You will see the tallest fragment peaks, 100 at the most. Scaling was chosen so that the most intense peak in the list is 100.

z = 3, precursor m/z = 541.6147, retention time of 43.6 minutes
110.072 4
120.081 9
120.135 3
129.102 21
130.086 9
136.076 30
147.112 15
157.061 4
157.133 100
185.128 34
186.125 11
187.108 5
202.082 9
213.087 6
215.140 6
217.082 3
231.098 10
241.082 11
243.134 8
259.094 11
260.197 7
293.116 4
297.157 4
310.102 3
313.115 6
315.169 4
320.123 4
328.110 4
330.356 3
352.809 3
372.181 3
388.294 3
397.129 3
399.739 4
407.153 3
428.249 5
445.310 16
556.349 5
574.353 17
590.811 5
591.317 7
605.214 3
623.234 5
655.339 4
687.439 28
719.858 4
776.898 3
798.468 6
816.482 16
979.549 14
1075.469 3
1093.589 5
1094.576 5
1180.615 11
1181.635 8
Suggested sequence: ALEESNYELEGKIK - 99%
Calculated mass: 1621.8199 Da
Precursor error: +1.4 ppm
Share of listed intensity explained: 83%
Taxon: Homo sapiens
Observed mass: 1621.822 Da
Order taken from the database: A1-L2
Peak identities:
mz,ion
157.133,a2
185.128,b2
136.076,immonium Y
687.439,y6
129.102,y1-H2O
574.353,y5
816.482,y7
445.310,y4
147.112,y1
979.549,y8
186.125,int. GK
241.082,int. EE-H2O
1180.615,y10
259.094,int. EE
231.098,int. EE-CO
130.086,y1-NH3
202.082,int. SN
243.134,int. LE
591.317,y10 2+ M+1
260.197,y2
215.140,int. LE-CO
798.468,y7-H2O
590.811,y10 2+
556.349,y5-H2O
1093.589,y9
428.249,int. LEGK
297.157,int. EGK-H2O
655.339,y11 2+
315.169,int. EGK
399.739,y7-H2O 2+
719.858,y12 2+
388.294,y3
217.082,int. ES
407.153,int. NYE

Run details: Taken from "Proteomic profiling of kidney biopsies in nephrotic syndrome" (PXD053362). The sample is from Homo sapiens. Conditions of this sample: material: laser-microdissected kidney biopsy tissue (FFPE); clinical group: idiopathic nephrotic syndrome. Protease: trypsin. The peptide ions were fragmented by HCD; the mass spectrometer was Orbitrap Exploris 480.